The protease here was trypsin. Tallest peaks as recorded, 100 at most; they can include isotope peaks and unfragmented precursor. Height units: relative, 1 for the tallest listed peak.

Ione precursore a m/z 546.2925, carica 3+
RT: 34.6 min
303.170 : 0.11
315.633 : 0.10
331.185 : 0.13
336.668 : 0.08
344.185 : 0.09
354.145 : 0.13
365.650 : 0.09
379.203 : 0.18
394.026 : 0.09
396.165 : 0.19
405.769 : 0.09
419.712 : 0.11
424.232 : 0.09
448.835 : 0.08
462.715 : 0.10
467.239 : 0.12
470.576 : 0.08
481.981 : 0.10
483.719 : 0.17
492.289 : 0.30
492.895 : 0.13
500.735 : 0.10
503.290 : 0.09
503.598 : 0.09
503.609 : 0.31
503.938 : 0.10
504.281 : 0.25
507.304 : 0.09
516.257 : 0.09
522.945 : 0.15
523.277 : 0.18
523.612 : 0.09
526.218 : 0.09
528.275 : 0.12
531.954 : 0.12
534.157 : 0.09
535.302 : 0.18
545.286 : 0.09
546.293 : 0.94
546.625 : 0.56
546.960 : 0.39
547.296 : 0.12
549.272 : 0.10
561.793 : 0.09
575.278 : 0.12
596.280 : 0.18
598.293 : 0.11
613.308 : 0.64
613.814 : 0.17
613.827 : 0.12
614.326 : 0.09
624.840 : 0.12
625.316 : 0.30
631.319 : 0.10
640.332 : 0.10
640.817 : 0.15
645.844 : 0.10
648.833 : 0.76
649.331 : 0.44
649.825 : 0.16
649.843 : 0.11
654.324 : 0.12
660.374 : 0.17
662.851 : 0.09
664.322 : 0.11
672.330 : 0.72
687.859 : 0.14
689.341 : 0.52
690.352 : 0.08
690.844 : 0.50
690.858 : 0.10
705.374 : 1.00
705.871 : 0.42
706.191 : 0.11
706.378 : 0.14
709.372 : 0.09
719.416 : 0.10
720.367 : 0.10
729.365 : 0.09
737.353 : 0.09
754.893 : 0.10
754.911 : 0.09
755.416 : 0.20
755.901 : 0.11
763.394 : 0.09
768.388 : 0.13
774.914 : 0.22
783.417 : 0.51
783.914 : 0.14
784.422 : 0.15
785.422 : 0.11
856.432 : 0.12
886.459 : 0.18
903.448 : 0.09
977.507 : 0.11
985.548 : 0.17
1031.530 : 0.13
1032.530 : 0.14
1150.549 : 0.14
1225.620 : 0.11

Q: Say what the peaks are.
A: y5 at 660.37, y8 +LEE at 1031.53, y9 +H[Carbamidomethyl] at 1225.62, y9^2+ at 613.31, y10^2+ +A at 648.83, y11^2+ +L at 705.37, y12^2+ +V at 754.91, y12^3+ at 503.61, y13^2+ +G at 783.42, b7 at 719.42, b9 +EE at 977.51, b12^2+ +ERD at 689.34, y13-17^2+ at 774.91, p^3+ at 546.29, p^3+ iso1 at 546.63, p^3+ iso2 at 546.96, p^3+ iso3 at 547.30, y9^2+ iso1 at 613.81, y10^2+ iso1 at 649.33, y11^2+ iso1 at 705.87, y11^2+ iso2 at 706.38, y13^2+ iso1 at 783.91, y13^2+ iso2 at 784.42, y8 iso1 at 1032.53

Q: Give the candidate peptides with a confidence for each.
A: AGVLAH[Carbamidomethyl]LEEERDLK (0.90)